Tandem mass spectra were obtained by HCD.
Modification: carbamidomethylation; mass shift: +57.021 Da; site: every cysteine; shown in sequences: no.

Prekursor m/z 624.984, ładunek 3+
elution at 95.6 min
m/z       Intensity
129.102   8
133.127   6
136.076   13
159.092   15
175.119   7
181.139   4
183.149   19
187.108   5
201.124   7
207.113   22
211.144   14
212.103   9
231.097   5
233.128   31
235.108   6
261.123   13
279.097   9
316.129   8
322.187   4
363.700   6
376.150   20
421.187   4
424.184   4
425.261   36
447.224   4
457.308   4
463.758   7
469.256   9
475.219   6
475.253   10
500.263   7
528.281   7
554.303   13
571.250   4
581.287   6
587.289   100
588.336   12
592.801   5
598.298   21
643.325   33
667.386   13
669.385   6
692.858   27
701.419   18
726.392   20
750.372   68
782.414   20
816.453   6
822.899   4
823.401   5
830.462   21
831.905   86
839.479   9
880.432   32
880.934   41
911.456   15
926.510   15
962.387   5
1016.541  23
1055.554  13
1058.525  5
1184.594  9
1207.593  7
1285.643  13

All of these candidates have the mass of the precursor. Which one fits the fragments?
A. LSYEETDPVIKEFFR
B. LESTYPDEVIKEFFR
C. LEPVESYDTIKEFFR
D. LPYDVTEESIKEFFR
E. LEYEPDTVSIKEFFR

D, which is LPYDVTEESIKEFFR.

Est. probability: 0.99
Fragment assignments:
y14+++ 587.289
y13++ 831.905
y12++ 750.372
y14++ iso1 880.934
y10++ 643.325
y14++ 880.432
int(PY-CO) 233.128
y11++ 692.858
y4+ 598.298
int(PYD) 376.150
y5+ 726.392
a2+ 183.149
y7+ 926.510
b2+ 211.144
int(PY) 261.123
y10+ 1285.643
y8+ 1055.554
imm Y 136.076
y9+ 1184.594
int(YD) 279.097
y6+ 839.479
y3+ 469.256
y1+ 175.119
y7++ 463.758
int(VT) 201.124
y8++ 528.281
int(PYDV) 475.219
y5++ 363.700
y9++ 592.801
y13-H2O++ iso1 823.401
int(TE) 231.097
int(EFF) 424.184
y2+ 322.187
y13-H2O++ 822.899